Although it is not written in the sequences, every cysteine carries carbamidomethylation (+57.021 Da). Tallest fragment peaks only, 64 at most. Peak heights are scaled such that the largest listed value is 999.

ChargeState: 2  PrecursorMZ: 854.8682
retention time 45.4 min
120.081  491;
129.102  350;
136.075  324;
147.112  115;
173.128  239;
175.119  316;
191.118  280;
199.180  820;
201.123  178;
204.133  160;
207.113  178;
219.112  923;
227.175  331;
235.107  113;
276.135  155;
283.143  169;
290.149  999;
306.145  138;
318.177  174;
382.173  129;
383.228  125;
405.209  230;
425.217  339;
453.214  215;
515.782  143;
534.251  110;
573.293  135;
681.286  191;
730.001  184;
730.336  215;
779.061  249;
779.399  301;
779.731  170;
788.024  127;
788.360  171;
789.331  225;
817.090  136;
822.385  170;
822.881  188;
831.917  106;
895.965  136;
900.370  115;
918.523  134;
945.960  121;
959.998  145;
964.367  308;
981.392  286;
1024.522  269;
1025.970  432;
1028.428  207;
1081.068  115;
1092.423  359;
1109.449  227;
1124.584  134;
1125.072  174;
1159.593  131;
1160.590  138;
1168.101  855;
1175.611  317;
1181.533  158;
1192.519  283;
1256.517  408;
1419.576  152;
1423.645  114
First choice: FAAYFQQGDM[Oxidation]ESNGK (0.99)
Molecular formula: C74H105N19O26S
Precursor mass error: +1.1 ppm
Intensity explained: 46%
Neutral mass: 1707.722 Da
Interpreted peaks:
  147.11 y1
  204.13 y2
  318.18 y3
  405.21 y4
  534.25 y5
  681.29 y6
  981.39 y9
  1109.45 y10
  1256.52 y11
  1419.58 y12
  219.11 b2
  290.15 b3
  453.21 b4
  129.10 y1-H2O
  789.33 y8-CH4SO
  964.37 y9-NH3
  1092.42 y10-NH3
  1192.52 y11-CH4SO
  191.12 a2
  425.22 a4
  306.15 AAY internal
  382.17 AYF internal
  120.08 immonium F
  136.08 immonium Y

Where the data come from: Source organism: Nasonia vitripennis. Tissues crushed in liquid nitrogen, lysed in PBS with 0.1% SDS and protease inhibitors; 15 µg short-run SDS-PAGE, single band in-gel reduced, alkylated, trypsin-digested; label-free nanoLC-MS/MS on Q Exactive HF. Protein cleavage by trypsin. Spectrometer: Q Exactive HF.